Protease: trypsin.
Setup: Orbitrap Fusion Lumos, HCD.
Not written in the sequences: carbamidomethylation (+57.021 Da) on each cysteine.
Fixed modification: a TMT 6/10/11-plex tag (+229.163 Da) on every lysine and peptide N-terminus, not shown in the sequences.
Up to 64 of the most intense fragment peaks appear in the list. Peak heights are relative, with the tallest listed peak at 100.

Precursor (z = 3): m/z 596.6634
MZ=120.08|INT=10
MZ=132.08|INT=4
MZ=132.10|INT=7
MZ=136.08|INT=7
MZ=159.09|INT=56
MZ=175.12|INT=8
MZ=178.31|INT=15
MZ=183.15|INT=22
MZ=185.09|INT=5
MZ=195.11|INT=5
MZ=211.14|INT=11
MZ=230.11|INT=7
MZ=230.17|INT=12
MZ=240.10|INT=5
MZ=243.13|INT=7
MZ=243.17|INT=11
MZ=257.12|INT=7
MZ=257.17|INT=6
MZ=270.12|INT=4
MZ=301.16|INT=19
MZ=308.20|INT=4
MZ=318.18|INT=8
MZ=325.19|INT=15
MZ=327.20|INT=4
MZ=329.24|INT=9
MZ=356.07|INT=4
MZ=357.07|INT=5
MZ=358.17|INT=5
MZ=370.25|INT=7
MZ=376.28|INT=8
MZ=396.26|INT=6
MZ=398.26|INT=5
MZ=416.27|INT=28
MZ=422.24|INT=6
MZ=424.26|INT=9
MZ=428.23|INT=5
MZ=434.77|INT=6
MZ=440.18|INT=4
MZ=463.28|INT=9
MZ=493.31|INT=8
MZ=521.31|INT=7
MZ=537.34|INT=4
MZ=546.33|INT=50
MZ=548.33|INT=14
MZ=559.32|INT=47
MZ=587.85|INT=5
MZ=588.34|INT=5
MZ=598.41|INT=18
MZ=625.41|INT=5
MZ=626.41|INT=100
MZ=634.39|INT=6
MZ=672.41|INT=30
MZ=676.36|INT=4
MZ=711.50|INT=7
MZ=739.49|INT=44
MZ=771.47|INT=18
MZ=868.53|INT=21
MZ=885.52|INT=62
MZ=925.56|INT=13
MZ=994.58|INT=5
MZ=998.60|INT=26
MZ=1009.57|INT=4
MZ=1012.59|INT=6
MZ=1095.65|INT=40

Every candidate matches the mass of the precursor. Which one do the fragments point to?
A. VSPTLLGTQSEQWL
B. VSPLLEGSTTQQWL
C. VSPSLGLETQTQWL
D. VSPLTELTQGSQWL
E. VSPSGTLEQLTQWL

B, i.e. VSPLLEGSTTQQWL. b and y ion matches: 5 for A, 9 for B, 5 for C, 5 for D and 4 for E.

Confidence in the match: 99%
Marked peaks:
y1	132.10
y2	318.18
b1	329.24
b2	416.27
b4	626.41
b5	739.49
b6	868.53
b7	925.56
b8	1012.59
y3-18	428.23
b2-18	398.26
b8-18	994.58
a4	598.41
a5	711.50
internal-TQQ	358.17
Imm-W	159.09
whole tag	230.17